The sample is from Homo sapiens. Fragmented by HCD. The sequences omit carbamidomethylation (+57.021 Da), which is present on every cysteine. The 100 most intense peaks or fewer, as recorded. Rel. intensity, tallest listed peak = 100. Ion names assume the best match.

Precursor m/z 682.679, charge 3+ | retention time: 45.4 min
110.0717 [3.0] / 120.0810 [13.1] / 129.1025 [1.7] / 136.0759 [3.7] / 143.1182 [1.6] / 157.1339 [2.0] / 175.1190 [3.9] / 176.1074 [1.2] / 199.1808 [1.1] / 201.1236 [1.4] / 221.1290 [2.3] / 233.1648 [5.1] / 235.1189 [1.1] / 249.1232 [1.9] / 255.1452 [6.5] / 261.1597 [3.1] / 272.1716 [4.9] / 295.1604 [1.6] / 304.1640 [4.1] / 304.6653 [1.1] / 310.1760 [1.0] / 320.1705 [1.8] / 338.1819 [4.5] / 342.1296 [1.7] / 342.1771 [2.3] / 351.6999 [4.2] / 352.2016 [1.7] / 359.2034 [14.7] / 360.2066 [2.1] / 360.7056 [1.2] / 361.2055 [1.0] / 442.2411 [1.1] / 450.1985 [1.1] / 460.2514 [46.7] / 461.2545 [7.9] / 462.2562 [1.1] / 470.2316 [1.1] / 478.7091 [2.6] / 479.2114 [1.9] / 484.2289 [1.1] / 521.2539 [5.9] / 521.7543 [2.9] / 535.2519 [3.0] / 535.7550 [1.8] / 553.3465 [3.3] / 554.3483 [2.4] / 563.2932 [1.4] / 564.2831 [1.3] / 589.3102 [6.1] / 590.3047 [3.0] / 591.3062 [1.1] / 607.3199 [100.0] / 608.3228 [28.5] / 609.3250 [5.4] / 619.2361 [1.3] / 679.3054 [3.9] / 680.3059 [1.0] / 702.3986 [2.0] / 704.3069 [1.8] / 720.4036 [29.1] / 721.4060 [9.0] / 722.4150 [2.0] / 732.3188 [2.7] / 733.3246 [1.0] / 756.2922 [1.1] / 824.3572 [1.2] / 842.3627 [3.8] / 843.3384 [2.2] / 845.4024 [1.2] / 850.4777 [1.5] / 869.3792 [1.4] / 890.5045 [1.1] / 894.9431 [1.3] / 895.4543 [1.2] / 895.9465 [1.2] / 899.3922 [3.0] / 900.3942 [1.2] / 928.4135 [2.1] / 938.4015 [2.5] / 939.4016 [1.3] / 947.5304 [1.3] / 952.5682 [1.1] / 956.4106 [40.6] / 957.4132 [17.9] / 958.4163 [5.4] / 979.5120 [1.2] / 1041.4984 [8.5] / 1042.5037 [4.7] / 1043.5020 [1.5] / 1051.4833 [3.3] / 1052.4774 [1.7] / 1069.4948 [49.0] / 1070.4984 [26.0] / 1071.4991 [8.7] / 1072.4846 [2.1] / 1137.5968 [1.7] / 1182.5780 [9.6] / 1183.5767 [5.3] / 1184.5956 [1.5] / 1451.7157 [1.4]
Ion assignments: 110.0717 immonium H | 120.0810 immonium F | 136.0759 immonium Y | 175.1190 y1+ | 201.1236 int. LS | 221.1290 int. FT-CO | 233.1648 int. IF-CO | 235.1189 int. HP | 249.1232 int. FT | 255.1452 y2-NH3+ | 261.1597 int. IF | 272.1716 y2+ | 295.1604 y5-H2O++ | 304.1640 y5++ | 304.6653 y5++ M+1 | 320.1705 int. LSH-H2O | 338.1819 int. LSH | 342.1296 int. PED | 342.1771 y3-NH3+ | 351.6999 y6-H2O++ | 352.2016 y6-H2O++ M+1 | 359.2034 y3+ | 360.2066 y3+ M+1 | 442.2411 y4-H2O+ | 460.2514 y4+ | 461.2545 y4+ M+1 | 462.2562 y4+ M+2 | 589.3102 y5-H2O+ | 607.3199 y5+ | 608.3228 y5+ M+1 | 609.3250 y5+ M+2 | 619.2361 int. PEDYGG | 702.3986 y6-H2O+ | 720.4036 y6+ | 721.4060 y6+ M+1 | 722.4150 y6+ M+2 | 890.5045 y8+ | 894.9431 y16++ | 947.5304 y9+ | 1451.7157 y13+
Suggested sequence: EKLSHPEDYGGLIFTSPR (secure, 99%)
Modified residues: none | Monoisotopic mass: 2045.0218 Da | Backbone bonds with an ion: 10 of 17 | Source protein: Uroporphyrinogen-III synthase (Mgu, P10746) | Taxon: Homo sapiens | Observed mass: 2045.015 Da